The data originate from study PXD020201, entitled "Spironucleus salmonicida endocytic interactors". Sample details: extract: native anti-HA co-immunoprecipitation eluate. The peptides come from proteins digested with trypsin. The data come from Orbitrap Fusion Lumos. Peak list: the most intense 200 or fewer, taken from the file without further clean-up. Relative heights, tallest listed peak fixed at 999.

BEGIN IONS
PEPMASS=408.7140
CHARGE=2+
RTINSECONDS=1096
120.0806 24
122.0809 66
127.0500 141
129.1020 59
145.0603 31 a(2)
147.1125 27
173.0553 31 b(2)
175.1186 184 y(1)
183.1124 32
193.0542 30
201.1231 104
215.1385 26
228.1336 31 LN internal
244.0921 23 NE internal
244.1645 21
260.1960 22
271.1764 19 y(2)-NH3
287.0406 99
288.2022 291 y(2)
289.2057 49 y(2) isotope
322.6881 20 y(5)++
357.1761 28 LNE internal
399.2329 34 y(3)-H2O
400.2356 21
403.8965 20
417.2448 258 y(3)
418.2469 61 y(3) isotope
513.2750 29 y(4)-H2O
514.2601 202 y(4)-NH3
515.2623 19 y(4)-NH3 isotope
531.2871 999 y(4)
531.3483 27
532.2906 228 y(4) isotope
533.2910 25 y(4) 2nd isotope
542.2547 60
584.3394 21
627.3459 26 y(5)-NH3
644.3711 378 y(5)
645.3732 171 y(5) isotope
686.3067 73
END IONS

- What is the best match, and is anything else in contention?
  GDLNELR - 0.99

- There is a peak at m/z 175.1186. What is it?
  The signal at m/z 175.1186 is annotated y(1): the last residue (R), charge 1+.

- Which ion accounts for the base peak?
  m/z 531.2871 corresponds to y(4), i.e. the last 4 residues (NELR), charge 1+.